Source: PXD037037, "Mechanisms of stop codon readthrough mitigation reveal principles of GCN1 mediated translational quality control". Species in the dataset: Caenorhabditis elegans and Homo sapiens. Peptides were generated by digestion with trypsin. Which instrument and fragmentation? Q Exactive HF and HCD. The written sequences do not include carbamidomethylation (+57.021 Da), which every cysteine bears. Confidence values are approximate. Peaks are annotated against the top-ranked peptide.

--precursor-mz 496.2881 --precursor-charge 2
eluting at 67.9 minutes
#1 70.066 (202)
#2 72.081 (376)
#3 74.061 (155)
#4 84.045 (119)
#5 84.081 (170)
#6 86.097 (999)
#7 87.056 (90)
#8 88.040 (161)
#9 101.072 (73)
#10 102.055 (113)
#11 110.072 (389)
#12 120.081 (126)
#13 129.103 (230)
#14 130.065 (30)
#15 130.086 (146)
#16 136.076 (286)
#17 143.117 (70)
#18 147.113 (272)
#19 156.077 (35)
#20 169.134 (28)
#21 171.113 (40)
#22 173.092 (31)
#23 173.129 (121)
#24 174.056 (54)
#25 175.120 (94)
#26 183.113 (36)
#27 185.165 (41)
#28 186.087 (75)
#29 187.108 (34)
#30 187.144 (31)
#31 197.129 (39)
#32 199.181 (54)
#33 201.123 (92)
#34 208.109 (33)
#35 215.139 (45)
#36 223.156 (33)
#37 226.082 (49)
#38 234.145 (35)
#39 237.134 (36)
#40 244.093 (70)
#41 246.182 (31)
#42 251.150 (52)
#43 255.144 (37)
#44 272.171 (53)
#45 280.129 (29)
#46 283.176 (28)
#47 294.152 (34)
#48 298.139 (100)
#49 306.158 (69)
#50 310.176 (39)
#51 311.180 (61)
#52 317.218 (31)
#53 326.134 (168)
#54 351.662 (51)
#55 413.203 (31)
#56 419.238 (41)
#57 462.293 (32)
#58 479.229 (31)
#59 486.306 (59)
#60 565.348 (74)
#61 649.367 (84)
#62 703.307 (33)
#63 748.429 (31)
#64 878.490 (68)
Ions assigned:
* 147.113 = y1 +K
* 462.293 = y4 +TIT
* 878.490 = y8
* 201.123 = b2 +IS
* 129.103 = y1-H2O
* 130.086 = y1-NH3
* 183.113 = b2-H2O
* 298.139 = b3-H2O
* 173.129 = a2
* 74.061 = T immonium
* 84.081 = K-NH3 immonium
* 86.097 = L/I immonium
* 88.040 = D immonium
Peptide: ISDLTTITK (very strong, 98%)
PTMs: none; Molecular formula: C43H78N10O16; Matched intensity: 40%; Taxon: Caenorhabditis elegans; Residues whose order the peaks leave open: D3-T5, T6-T8